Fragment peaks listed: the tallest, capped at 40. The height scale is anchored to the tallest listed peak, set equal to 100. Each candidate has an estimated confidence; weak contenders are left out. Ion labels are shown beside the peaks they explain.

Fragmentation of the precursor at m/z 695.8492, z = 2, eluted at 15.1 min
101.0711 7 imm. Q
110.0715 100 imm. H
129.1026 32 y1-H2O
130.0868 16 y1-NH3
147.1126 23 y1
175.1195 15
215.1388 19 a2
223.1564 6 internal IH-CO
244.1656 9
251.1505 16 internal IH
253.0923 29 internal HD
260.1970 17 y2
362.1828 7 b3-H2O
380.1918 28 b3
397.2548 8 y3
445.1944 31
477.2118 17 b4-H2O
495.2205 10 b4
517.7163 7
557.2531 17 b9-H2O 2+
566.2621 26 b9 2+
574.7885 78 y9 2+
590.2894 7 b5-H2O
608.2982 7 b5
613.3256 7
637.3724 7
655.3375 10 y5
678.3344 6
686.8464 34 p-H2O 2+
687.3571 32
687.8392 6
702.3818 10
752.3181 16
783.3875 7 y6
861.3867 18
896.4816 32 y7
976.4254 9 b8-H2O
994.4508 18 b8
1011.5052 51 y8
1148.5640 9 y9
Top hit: EIHDLQEEHIK
Confidence: 0.99
PTMs: none | Chemical formula: C60H95N17O21 | Precursor error: -3.6 ppm | Bonds covered: 8 of 10 | Protein match: Kinesin-like protein KIF3B (KIF3B, O15066) | Protein's organism: Homo sapiens | Observed mass: 1389.684 Da | Order not fixed by the main ion series: E1-I2

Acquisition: The sample derives from Homo sapiens. Recorded for this sample: run type: fraction series; strain: Hep3B; material: cells; health: hepatocellular carcinoma; method: Q Exactive, data-dependent LC-MS/MS; fraction: fraction 16. How were the ions fragmented? By HCD.